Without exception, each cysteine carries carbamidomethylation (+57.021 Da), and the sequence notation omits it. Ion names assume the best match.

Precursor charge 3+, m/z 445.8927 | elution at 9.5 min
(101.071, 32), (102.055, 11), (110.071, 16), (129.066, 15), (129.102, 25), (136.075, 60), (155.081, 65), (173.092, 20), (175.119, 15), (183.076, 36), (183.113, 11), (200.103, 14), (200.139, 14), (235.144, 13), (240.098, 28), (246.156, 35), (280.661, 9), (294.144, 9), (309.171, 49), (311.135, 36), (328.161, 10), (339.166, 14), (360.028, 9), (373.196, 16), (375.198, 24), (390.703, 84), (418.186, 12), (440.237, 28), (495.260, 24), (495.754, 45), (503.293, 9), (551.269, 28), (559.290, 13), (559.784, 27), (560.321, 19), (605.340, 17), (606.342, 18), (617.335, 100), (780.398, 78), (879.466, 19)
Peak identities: 175.119 (y1), 246.156 (y2), 375.198 (y3), 503.293 (y4), 280.661 (y5^2+), 617.335 (y6), 309.171 (y6^2+), 780.398 (y7), 390.703 (y7^2+), 879.466 (y8), 440.237 (y8^2+), 495.260 (y9-H2O^2+), 495.754 (y9-NH3^2+), 559.290 (y10-H2O^2+), 559.784 (y10-NH3^2+), 183.076 (b2-H2O), 311.135 (b3-H2O), 102.055 (a1), 173.092 (a2), 200.103 (int AQ), 328.161 (int AQQ), 101.071 (immonium Q), 136.075 (immonium Y)
Best hit: EAQQVYGGKEAR (prob. 99%)
Modifications: none | Molecular formula: C56H90N18O20 | Monoisotopic mass: 1334.6579 Da | Matched intensity: 70% | Bonds covered: 8 of 11 | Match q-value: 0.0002 | Protein match: Prostaglandin E synthase 2 (PTGES2, Q9H7Z7) | Protein positions: 217-228 | Precursor neutral mass: 1334.656 Da | Stretches of unproven order: E1-Q4

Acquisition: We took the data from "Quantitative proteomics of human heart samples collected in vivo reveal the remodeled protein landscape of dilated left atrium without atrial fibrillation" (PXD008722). Sample: Homo sapiens. Deep label-free proteomics of cardiac biopsies taken during mitral valve surgery from patients with mitral valve regurgitation and dilated left atrium but no atrial fibrillation, comparing right atrium, left atrium and left ventricle. These runs cover only right atrial biopsies from three individuals, each pre-fractionated into 12 high-pH fractions. Sample conditions: material: right atrium biopsy; clinical group: mitral valve regurgitation; fraction: 9. The proteins underwent trypsin digestion. Setup: Q Exactive, HCD.